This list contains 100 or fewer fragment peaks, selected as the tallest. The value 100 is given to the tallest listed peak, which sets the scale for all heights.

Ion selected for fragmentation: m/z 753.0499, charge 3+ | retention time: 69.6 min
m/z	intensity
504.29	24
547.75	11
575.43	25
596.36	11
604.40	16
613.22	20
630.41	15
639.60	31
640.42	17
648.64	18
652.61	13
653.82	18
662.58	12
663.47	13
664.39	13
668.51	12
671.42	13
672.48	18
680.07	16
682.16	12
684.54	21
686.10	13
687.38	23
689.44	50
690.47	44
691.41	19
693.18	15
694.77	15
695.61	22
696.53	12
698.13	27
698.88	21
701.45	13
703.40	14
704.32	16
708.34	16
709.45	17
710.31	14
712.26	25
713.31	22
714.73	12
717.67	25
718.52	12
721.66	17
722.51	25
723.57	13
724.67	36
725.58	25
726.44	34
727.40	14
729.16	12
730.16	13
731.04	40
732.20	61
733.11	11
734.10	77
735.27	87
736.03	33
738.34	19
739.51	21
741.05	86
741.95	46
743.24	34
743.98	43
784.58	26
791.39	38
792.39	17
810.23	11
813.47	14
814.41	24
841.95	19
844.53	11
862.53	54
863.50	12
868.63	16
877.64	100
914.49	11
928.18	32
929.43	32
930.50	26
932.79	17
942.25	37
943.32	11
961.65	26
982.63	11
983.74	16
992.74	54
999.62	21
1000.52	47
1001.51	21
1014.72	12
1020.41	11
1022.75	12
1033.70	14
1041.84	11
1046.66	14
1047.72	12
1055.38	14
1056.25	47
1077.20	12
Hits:
* SGETEDATIAHLAVATDAPFIK (0.99)
Molecular formula: C99H157N25O35
Calculated mass: 2256.1274 Da
Error: +0.2 ppm
Explained intensity: 27%
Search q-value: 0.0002
Observed mass: 2256.128 Da
Fragment assignments: b5 504.29 | y5 575.43 | y6 690.47 | y6 13C 691.41 | y14 2+ or b15 2+ 734.10 | b16 2+ or y15 2+ 784.58 | b8 791.39 | b8 13C 792.39 | b17 2+ 841.95 | y8-H2O 844.53 | y8 862.53 | y8 13C 863.50 | b18 2+ or y17 2+ 877.64 | y18 2+ 942.25 | y9 961.65 | y19 2+ 992.74 | b20 2+ 999.62 | b21 2+ 1056.25

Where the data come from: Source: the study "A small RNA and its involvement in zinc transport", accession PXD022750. Biological source: Haloferax volcanii. Proteins were digested with trypsin. The peptide ions were fragmented by CID; the mass spectrometer was LTQ Orbitrap Velos. Expect fragment mass errors of up to 0.5 m/z.